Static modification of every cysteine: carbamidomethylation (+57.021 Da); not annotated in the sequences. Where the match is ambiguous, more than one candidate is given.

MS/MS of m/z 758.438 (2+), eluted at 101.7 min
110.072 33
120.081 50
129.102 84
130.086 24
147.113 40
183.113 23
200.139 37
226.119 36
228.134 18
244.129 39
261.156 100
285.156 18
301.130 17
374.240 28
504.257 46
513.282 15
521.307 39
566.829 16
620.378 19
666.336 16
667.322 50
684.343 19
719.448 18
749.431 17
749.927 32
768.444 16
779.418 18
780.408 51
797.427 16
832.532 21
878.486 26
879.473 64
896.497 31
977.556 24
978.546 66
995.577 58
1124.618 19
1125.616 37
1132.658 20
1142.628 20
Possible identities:
1. QVGVHYIVVFLNK [0.99]
Modified residues: none
Chemical formula: C73H114N18O17
Monoisotopic mass: 1514.8609 Da
Intensity explained: 94%
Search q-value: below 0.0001
Observed mass: 1514.861 Da
Assignments:
110.072  immonium H
120.081  immonium F
129.102  y1-H2O
130.086  y1-NH3
147.113  y1
200.139  a2
228.134  b2
244.129  y2-NH3
261.156  y2
285.156  b3
301.130  internal HY
374.240  y3
504.257  b5-NH3
513.282  internal VHYI
521.307  y4
566.829  y9(2+)
620.378  y5
666.336  b6-H2O
667.322  b6-NH3
684.343  b6
719.448  y6
749.431  precursor-H2O(2+)
749.927  precursor-NH3(2+)
779.418  b7-H2O
780.408  b7-NH3
797.427  b7
832.532  y7
878.486  b8-H2O
879.473  b8-NH3
896.497  b8
977.556  b9-H2O
978.546  b9-NH3
995.577  b9
1124.618  b10-H2O
1125.616  b10-NH3
1132.658  y9
1142.628  b10

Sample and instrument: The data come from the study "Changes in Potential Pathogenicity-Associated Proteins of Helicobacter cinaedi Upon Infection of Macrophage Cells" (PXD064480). In terms of species, the sample is from Helicobacter cinaedi CCUG 18818 = ATCC BAA-847. Experimental condition: strain: ATCC BAA-847. Enzyme used for proteolysis: trypsin. Data were collected on Q Exactive HF.